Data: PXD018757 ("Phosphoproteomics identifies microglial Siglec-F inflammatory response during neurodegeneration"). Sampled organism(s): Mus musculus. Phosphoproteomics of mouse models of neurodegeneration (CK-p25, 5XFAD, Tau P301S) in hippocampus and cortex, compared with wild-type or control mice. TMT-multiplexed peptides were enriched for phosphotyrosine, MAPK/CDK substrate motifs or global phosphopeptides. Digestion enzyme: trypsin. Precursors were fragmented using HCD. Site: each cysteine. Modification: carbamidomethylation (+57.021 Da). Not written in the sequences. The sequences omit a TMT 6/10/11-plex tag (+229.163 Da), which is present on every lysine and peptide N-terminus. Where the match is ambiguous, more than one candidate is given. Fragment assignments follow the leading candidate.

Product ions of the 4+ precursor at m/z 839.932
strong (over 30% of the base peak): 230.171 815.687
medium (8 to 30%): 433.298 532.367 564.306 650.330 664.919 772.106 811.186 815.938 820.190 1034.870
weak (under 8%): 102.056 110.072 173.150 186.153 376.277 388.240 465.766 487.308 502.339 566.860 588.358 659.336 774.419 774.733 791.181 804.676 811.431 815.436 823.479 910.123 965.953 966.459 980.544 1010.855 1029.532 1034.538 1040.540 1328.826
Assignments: 376.28 y1 +K | 433.30 y2 +G | 532.37 y3 +V | 502.34 y5^2 +NK | 566.86 y6^2 +E | 1328.83 y8 +PV | 664.92 y8^2 | 823.48 y11^2 +STE | 980.54 y14^2 +GQE | 388.24 b2 +GT | 487.31 b3 +V | 588.36 b4 +T | 774.42 b6 +GE | 465.77 b7^2 +R | 564.31 b9-H3PO4^2 | 650.33 b11-H3PO4^2 | 965.95 b17-H3PO4^2 | 815.44 parent-H3PO4^4 | 102.06 Imm-E | 230.17 cleaved tag | 966.46 b17-H3PO4^2 iso1
Peptide candidates:
#1 GTVTGERQS[+79.9663]GDGQESTEPVENKVGK, probability 98%
Bond coverage: 13 of 24 | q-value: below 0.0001 | Neutral mass: 3355.699 Da | Stretches of unproven order: G1-T2, G5-E6, Q8-D11, G12-E14, S15-E17, P18-V19, N21-K22